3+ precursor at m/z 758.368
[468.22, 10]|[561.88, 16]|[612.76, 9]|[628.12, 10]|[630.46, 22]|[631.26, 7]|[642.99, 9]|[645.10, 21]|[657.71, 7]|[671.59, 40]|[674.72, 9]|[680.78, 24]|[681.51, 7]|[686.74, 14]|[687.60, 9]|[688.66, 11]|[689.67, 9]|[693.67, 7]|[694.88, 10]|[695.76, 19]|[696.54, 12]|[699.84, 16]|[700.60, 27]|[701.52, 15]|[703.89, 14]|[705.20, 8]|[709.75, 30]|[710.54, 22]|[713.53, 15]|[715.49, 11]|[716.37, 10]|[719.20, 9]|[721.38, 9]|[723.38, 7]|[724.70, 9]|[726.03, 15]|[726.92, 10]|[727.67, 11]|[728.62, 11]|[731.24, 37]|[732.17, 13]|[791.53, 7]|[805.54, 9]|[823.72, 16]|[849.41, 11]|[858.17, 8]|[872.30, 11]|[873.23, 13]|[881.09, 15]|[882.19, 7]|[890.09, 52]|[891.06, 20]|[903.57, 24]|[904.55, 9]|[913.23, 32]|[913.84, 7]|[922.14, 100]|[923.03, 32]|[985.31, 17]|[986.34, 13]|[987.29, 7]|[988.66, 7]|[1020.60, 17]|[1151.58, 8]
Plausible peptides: {"TSNKPLM(ox)IIHHLDEC(cam)PHSQ": 0.99}
Source protein: Anterior gradient protein 2 homolog (AGR2, O95994)
Organism: Homo sapiens
Order not shown by the fragments: T1-N3, P5-I8, D13-E14, P16-H17
Peaks accounted for: 468.22 -> y4; 628.12 -> y5; 872.30 -> y7; 985.31 -> y8; 561.88 -> y9²⁺; 630.46 -> y10²⁺; 686.74 -> y11²⁺; 922.14 -> y15²⁺; 657.71 -> y16³⁺; 1151.58 -> b10; 645.10 -> b11²⁺; 823.72 -> b14²⁺; 903.57 -> b15²⁺; 1020.60 -> b17²⁺; 709.75 -> b18³⁺; 986.34 -> y8 iso1

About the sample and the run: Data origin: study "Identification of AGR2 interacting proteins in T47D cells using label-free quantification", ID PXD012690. The analysed material came from Homo sapiens. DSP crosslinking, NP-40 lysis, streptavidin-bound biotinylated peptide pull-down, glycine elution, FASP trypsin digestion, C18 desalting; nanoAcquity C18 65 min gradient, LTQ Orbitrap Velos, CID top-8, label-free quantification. Experimental condition: strain: T47D; material: cell lysate pull-down eluate; medium: DMEM high glucose with 10% fetal bovine serum. Proteins were subjected to digestion with trypsin. Note that the data were acquired on LTQ Orbitrap Velos with CID fragmentation. Expect fragment mass errors of up to 0.5 m/z.